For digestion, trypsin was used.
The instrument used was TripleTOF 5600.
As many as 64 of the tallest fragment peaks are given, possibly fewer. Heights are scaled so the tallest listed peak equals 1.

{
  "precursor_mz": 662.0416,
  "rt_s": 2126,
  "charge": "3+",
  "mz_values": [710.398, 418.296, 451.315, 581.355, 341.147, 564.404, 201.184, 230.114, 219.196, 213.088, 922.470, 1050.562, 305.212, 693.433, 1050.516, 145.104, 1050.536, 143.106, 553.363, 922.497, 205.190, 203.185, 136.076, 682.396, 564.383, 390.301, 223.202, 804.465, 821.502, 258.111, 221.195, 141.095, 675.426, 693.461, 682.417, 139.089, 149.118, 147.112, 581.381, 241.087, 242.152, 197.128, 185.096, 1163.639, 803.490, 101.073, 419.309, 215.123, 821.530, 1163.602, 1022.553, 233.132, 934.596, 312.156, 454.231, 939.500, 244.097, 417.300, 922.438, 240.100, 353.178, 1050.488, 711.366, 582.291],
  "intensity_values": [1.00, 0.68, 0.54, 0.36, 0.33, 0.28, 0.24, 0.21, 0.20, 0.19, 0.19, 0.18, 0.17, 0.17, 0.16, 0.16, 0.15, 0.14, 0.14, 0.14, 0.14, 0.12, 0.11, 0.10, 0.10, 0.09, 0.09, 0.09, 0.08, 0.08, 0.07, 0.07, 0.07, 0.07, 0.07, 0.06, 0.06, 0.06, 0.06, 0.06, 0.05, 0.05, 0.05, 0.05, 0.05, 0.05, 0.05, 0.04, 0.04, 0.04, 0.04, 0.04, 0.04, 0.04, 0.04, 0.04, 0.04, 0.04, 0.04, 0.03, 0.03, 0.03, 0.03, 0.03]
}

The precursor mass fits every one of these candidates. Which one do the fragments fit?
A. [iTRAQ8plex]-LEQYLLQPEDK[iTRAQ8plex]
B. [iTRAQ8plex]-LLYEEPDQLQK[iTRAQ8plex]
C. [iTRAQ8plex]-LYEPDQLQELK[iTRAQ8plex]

Answer C: [iTRAQ8plex]-LYEPDQLQELK[iTRAQ8plex]. Count of matched b and y ions: 2 for A, 2 for B and 11 for C.

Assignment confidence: very high
Assigned peaks: 136.076: imm. Y | 213.088: PD internal | 305.212: whole tag | 341.147: PDQ internal | 390.301: a1 | 418.296: b1 | 451.315: y1 | 553.363: a2 | 564.404: y2 | 581.355: b2 | 675.426: y3-H2O | 682.417: a3 | 693.433: y3 | 710.398: b3 | 803.490: y4-H2O | 804.465: y4-NH3 | 821.502: y4 | 922.470: b5 | 934.596: y5 | 1050.536: b6 | 1163.639: b7